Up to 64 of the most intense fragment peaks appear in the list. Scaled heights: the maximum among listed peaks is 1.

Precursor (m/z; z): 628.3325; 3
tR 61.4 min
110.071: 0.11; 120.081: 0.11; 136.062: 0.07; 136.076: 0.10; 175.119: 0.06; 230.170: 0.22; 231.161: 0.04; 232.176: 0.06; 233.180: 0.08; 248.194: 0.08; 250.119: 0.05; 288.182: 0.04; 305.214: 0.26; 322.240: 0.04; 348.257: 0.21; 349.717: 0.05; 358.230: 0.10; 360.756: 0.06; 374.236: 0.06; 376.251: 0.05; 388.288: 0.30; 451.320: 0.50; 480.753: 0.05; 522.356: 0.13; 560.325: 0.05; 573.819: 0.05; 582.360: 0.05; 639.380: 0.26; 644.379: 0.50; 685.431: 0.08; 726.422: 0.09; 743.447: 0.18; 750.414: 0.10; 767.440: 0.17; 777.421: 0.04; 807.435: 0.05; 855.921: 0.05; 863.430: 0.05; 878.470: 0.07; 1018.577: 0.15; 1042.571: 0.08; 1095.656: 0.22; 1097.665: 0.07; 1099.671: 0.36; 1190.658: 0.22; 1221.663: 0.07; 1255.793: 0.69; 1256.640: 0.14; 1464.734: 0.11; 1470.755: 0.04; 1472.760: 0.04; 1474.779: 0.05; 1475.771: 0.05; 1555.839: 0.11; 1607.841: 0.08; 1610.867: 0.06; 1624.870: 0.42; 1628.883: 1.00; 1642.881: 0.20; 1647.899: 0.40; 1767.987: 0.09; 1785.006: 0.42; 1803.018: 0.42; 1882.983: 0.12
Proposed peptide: [+304.2071]-RNS[+79.9663]VFQQGMK[+304.2071]
Reliability: 0.99
Modified residues: a TMTpro tag on the N-terminus, phosphorylation on S3 and a TMTpro tag on K10 | Elemental formula: C66[13C]14H134N19[15N]4O24PS | Theoretical neutral mass: 1881.9781 Da | Error: -1.3 ppm | Intensity explained: 26% | Backbone bonds with an ion: 7 of 9 | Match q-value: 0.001 | Residues the ladder does not order: S3-V4, F5-Q6
Assigned peaks:
110.071: 0.11 "n/a"; 120.081: 0.11 "Imm-F"; 136.062: 0.07 "n/a"; 136.076: 0.10 "n/a"; 175.119: 0.06 "n/a"; 230.170: 0.22 "n/a"; 231.161: 0.04 "b1^2"; 232.176: 0.06 "n/a"; 233.180: 0.08 "n/a"; 248.194: 0.08 "n/a"; 250.119: 0.05 "n/a"; 288.182: 0.04 "b2^2"; 305.214: 0.26 "whole tag"; 322.240: 0.04 "n/a"; 348.257: 0.21 "n/a"; 349.717: 0.05 "n/a"; 358.230: 0.10 "n/a"; 360.756: 0.06 "n/a"; 374.236: 0.06 "n/a"; 376.251: 0.05 "n/a"; 388.288: 0.30 "n/a"; 451.320: 0.50 "y1"; 480.753: 0.05 "n/a"; 522.356: 0.13 "n/a"; 560.325: 0.05 "n/a"; 573.819: 0.05 "b7-98^2"; 582.360: 0.05 "y2"; 639.380: 0.26 "y3"; 644.379: 0.50 "b3-98"; 685.431: 0.08 "n/a"; 726.422: 0.09 "n/a"; 743.447: 0.18 "b4-98"; 750.414: 0.10 "y4-17"; 767.440: 0.17 "y4"; 777.421: 0.04 "n/a"; 807.435: 0.05 "n/a"; 855.921: 0.05 "n/a"; 863.430: 0.05 "n/a"; 878.470: 0.07 "y5-17"; 1018.577: 0.15 "b6-98"; 1042.571: 0.08 "y6"; 1095.656: 0.22 "n/a"; 1097.665: 0.07 "n/a"; 1099.671: 0.36 "n/a"; 1190.658: 0.22 "n/a"; 1221.663: 0.07 "n/a"; 1255.793: 0.69 "n/a"; 1256.640: 0.14 "n/a"; 1464.734: 0.11 "n/a"; 1470.755: 0.04 "n/a"; 1472.760: 0.04 "n/a"; 1474.779: 0.05 "n/a"; 1475.771: 0.05 "n/a"; 1555.839: 0.11 "n/a"; 1607.841: 0.08 "n/a"; 1610.867: 0.06 "n/a"; 1624.870: 0.42 "n/a"; 1628.883: 1.00 "n/a"; 1642.881: 0.20 "n/a"; 1647.899: 0.40 "n/a"; 1767.987: 0.09 "n/a"; 1785.006: 0.42 "n/a"; 1803.018: 0.42 "n/a"; 1882.983: 0.12 "prec"

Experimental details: Sample origin: Rattus norvegicus. Proteins were cut into peptides with trypsin. Instrument used: Q Exactive HF.